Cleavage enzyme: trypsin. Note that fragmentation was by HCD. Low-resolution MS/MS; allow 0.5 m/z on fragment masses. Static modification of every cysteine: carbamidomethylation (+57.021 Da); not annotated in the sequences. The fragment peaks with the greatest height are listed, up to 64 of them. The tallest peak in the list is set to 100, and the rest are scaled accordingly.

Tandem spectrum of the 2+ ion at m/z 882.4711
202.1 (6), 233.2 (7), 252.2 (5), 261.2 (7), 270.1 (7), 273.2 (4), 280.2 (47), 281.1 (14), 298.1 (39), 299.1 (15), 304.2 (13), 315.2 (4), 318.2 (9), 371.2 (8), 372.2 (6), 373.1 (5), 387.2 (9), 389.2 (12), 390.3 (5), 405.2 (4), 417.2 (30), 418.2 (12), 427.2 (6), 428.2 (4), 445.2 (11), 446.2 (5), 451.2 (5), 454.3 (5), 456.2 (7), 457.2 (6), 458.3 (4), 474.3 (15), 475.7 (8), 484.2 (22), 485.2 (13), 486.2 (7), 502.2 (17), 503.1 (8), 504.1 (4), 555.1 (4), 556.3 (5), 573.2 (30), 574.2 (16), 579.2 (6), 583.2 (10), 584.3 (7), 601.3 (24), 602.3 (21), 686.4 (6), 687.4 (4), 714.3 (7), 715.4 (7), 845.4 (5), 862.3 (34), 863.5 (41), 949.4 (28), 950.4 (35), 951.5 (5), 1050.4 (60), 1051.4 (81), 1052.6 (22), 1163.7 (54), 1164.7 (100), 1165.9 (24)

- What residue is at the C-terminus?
  Residue: arginine (R).

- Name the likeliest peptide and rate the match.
  PSLFGVITSPSVQFER, 99%

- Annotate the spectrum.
  1050.4,y9
1163.7,y10
280.2,b3-H2O
298.1,b3
862.3,y7
417.2,a4
573.2,y10-H2O 2+ or a6
949.4,y8
601.3,b6
484.2,b5-H2O
502.2,b5
474.3,a5
304.2,y2
445.2,b4
583.2,b6-H2O
475.7,y8 2+
714.3,b7
270.1,a3
686.4,a7
579.2,y4
427.2,b4-H2O
451.2,y3
845.4,y7-NH3